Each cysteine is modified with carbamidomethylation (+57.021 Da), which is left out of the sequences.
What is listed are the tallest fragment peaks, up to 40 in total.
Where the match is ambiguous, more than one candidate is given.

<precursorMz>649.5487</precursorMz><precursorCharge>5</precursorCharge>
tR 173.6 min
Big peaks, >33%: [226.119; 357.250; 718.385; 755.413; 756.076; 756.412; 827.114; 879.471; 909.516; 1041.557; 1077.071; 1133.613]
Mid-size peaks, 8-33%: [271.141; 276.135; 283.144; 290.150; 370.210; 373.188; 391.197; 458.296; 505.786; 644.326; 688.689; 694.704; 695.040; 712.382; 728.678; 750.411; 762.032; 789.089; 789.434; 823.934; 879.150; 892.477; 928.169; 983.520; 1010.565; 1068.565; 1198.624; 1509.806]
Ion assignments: y3 +PLK (357.250) | y4 +T (458.296) | y9 (909.516) | y10 +T (1010.565) | y10²⁺ (505.786) | y12 +GM (1198.624) | y15 +PTL (1509.806) | y15²⁺ (755.413) | y16²⁺ +H (823.934) | y17²⁺ +H (892.477) | y20²⁺ +ANI (1041.557) | y20³⁺ (694.704) | y21²⁺ +A (1077.071) | y21³⁺ (718.385) | y22²⁺ +L (1133.613) | y22³⁺ (756.076) | y23³⁺ +V (789.089) | y24³⁺ +N (827.114) | y26³⁺ +GV (879.150) | y27³⁺ +F (928.169) | b3 +AFA (290.150) | b4 +T (391.197) | y21-NH3²⁺ (1068.565) | b4-H2O (373.188) | int. GVN (271.141) | int. AFG (276.135) | int. GVNV (370.210) | y20³⁺ iso1 (695.040) | y22³⁺ iso1 (756.412)
Proposed peptide: AFATAFGVNVLAANIHHPTLGMTGSGIHTPLK - 0.99
Modified residues: none | Calculated monoisotopic mass: 3242.7023 Da | Precursor mass error: +1.5 ppm | Cleavages seen: 17 of 31 | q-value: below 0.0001 | Source protein: Biotinidase (Btd, Q8CIF4) | Position in protein: 264-295 | Protein's organism: Mus musculus | Residues the ladder does not order: A1-A3, G7-V8, A13-I15, P18-L20, G21-M22, G24-H28, P30-K32

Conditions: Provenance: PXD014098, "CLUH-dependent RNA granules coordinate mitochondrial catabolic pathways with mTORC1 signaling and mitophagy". The sample was prepared from Mus musculus. The study asks how the mRNA-binding protein CLUH organises mitochondrial metabolism in liver cells in response to nutrients. Label-free proteomics compared primary hepatocytes from liver-specific Cluh knockout mice and wild-type littermates, under basal glucose-rich medium and after 2 h of HBSS starvation. Experimental condition: material: primary hepatocytes; genotype: liver-specific Cluh knockout. Protein cleavage by trypsin. MS instrument: Q Exactive | fragmentation: HCD.